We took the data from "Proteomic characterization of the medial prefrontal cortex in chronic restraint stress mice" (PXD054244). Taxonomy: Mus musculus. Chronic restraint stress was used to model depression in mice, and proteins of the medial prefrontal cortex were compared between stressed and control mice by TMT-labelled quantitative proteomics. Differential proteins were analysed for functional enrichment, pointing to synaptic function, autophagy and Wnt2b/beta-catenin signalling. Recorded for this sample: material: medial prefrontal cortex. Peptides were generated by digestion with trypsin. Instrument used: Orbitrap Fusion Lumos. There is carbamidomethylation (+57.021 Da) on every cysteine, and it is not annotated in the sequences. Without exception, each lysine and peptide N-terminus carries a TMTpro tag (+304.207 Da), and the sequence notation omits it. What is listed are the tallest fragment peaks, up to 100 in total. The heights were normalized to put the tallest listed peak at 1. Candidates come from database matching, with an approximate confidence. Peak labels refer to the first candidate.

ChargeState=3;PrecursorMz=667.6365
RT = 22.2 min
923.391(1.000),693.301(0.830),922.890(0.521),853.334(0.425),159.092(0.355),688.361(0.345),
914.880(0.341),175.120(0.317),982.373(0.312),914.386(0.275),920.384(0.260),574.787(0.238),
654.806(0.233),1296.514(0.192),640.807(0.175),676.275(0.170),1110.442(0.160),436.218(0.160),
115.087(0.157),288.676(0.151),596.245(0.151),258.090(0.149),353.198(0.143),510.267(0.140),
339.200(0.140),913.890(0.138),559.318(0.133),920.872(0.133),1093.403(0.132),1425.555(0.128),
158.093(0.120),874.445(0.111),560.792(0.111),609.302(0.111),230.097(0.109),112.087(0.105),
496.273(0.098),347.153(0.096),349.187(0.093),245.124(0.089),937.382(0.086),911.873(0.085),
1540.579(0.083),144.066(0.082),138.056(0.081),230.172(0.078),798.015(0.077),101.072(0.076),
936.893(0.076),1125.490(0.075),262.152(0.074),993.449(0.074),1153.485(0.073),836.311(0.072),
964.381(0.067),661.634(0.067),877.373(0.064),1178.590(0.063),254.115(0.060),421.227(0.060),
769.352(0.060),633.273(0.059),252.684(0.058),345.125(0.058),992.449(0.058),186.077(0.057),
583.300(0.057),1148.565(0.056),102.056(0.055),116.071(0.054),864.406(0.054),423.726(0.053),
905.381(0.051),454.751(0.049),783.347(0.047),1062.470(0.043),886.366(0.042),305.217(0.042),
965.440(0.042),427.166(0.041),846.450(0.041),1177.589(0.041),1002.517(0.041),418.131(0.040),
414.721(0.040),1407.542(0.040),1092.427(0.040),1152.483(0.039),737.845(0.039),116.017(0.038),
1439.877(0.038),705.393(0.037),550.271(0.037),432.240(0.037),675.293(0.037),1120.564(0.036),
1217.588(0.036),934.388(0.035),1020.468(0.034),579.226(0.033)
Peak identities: 175.12 is y1 | 262.15 is y2 | 349.19 is y3 | 436.22 is y4 | 596.25 is y5 | 693.30 is y6 | 347.15 is y6++ | 853.33 is y7 | 427.17 is y7++ | 982.37 is y8 | 1110.44 is y9 | 1296.51 is y10 | 1425.56 is y11 | 1540.58 is y12 | 288.68 is b2++ | 705.39 is b3 | 353.20 is b3++ | 510.27 is b5++ | 1148.57 is b6 | 574.79 is b6++ | 654.81 is b7++ | 783.35 is b9++ | 913.89 is b12++ | 158.09 is y1-NH3 | 245.12 is y2-NH3 | 579.23 is y5-NH3 | 675.29 is y6-H2O | 676.28 is y6-NH3 | 836.31 is y7-NH3 | 1092.43 is y9-H2O | 1093.40 is y9-NH3 | 1407.54 is y11-H2O | 559.32 is b2-NH3 | 688.36 is b3-NH3 | 874.45 is b4-NH3 | 905.38 is b12-NH3++ | 661.63 is precursor-H2O+++ | 230.10 is int. CP-CO | 258.09 is int. CP | 345.13 is int. PCS | 101.07 is Q immonium | 102.06 is E immonium | 112.09 is R-NH3 immonium | 159.09 is W immonium | 305.22 is intact tag | 914.39 is b12++ iso1 | 914.88 is b12++ iso2
Best hit: RDEWQECPCSSSR (0.99)
Modified residues: only the fixed ones; Chemical formula: C74[13C]7H126N24[15N]2O29S2; Calculated monoisotopic mass: 1999.8801 Da; Bond coverage: 12 of 12; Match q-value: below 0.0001; Residues the ladder does not order: none